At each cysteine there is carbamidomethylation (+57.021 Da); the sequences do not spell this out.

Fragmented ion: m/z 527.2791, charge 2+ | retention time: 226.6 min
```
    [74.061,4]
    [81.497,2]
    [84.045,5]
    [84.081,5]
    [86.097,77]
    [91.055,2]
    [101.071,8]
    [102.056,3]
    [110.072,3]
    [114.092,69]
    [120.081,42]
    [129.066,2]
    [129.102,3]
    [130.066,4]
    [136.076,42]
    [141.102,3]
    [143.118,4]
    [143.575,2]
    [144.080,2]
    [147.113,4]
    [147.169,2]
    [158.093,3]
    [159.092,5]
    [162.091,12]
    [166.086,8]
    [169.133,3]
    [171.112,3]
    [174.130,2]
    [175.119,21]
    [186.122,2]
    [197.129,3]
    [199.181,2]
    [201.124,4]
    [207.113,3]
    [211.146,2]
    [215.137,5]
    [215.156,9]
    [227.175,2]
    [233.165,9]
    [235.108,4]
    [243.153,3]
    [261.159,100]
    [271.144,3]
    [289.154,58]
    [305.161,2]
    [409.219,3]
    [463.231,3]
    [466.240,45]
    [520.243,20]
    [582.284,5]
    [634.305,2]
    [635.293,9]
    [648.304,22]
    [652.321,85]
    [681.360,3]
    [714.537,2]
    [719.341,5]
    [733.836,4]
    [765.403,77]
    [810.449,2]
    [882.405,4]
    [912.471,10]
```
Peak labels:
  261.159 a2
  652.321 y5
  86.097 immonium L/I
  765.403 y6
  114.092 a1
  289.154 b2
  466.240 y4
  120.081 immonium F
  175.119 y1
  912.471 y7
  635.293 y5-NH3
  159.092 immonium W
  235.108 SF internal
  207.113 SF-CO internal
  409.219 y3
  158.093 y1-NH3
  271.144 b2-H2O
  634.305 y5-H2O
  305.161 y2-NH3
First choice: (+42.01)-VFLWGSFR
Probability correct: 0.99
Modified residues: acetylation on the N-terminus; Mass error: -0.7 ppm; Backbone bonds with an ion: 6 of 7; Protein match: Regulator of chromosome condensation (RCC1, P18754); Order not fixed by the main ion series: S6-F7

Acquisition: Taxonomy: Homo sapiens. Sample details: strain: OVISE; material: cultured cells; genotype: ARID1A mutant with tet-inducible wild-type ARID1A; treatment: doxycycline (ARID1A induction); dose: 1 µg/ml; time: 96 h; medium: RPMI 1640 with 10% fetal calf serum. Cleavage enzyme: trypsin. The method of fragmentation was HCD.